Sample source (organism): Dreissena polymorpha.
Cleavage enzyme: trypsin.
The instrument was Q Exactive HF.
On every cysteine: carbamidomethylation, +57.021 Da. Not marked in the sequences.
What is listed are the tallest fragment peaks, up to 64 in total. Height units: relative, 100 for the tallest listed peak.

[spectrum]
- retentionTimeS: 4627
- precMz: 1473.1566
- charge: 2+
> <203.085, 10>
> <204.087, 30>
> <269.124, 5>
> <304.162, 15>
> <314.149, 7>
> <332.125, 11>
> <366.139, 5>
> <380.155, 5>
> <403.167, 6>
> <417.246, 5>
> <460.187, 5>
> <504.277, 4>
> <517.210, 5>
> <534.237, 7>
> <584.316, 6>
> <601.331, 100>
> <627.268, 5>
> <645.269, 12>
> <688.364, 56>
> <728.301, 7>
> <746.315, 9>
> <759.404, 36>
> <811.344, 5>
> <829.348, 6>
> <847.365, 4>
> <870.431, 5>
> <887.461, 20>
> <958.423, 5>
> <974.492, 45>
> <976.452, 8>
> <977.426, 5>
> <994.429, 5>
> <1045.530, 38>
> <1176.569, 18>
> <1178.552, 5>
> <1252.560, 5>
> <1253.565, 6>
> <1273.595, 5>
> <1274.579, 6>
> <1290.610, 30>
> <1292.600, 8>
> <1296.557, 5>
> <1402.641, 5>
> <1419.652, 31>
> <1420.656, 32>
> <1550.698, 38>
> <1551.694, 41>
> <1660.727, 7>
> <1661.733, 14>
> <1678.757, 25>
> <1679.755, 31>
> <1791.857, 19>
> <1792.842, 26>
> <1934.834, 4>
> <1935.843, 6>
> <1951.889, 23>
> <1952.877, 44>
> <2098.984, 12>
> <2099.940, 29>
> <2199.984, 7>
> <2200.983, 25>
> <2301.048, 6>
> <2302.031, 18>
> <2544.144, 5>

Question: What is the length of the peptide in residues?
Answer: Residue count: 27.

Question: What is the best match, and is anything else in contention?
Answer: AMEAGGQTTFCLQMENMASQASPSIER, 90%

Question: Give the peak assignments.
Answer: b2 203.085, y2 304.162, internal AGGQ 314.149, b3 332.125, b4 403.167, y3 417.246, b5 460.187, y4 504.277, b6 517.210, y5 601.331, b7 645.269, y6 688.364, b8-H2O 728.301, b8 746.315, y7 759.404, b9-H2O 829.348, b9 847.365, y8-NH3 870.431, y8 887.461, y9 974.492, y17++ 976.452, b10 994.429, y10 1045.530, y11 1176.569, y12-NH3 1273.595, y12 1290.610, y13-NH3 1402.641, y13 1419.652, y13 iso1 1420.656, y14 1550.698, y14 iso1 1551.694, y15-H2O 1660.727, y15-NH3 1661.733, y15 1678.757, y15 iso1 1679.755, y16 1791.857, y17-NH3 1934.834, y17-NH3 iso1 1935.843, y17 1951.889, y17 iso1 1952.877, y19 2199.984, y20 2301.048

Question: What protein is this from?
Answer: Uncharacterized protein (DPMN_108185, A0A9D4K8L4), residues 4 to 30.

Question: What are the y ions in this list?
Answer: y2, y3, y4, y5, y6, y7, y8, y9, y10, y11, y12, y13, y14, y15, y16, y17, y19 and y20.

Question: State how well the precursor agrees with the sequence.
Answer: Theory gives m/z 1473.1485; the error is then +5.5 ppm.